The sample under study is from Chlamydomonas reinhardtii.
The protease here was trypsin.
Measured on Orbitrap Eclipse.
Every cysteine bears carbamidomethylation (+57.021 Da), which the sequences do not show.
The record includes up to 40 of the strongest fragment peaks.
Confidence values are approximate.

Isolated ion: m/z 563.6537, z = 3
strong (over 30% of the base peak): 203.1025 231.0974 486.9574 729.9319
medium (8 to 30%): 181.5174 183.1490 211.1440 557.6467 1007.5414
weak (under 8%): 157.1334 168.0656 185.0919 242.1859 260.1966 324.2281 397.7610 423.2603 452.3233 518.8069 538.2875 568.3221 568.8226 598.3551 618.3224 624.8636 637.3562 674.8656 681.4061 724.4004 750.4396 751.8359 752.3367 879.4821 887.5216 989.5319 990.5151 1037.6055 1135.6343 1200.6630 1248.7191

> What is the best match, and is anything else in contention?
TEPLLKQELVDYLK
Confidence: near certain, 99%

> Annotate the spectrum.
y12++ at 729.9319, y12+++ at 486.9574, a2 at 203.1025, b2 at 231.0974, PL internal at 211.1440, PL-CO internal at 183.1490, y8 at 1007.5414, precursor-H2O+++ at 557.6467, y9 at 1135.6343, y5 at 637.3562, y10++ at 624.8636, y7 at 879.4821, y4 at 538.2875, y3 at 423.2603, y11++ at 681.4061, PLL internal at 324.2281, y10 at 1248.7191, y2 at 260.1966, y6 at 750.4396, y9++ isotope at 568.8226, y8-NH3 at 990.5151, y8-H2O at 989.5319, y2-H2O at 242.1859, PLLK internal at 452.3233, y9++ at 568.3221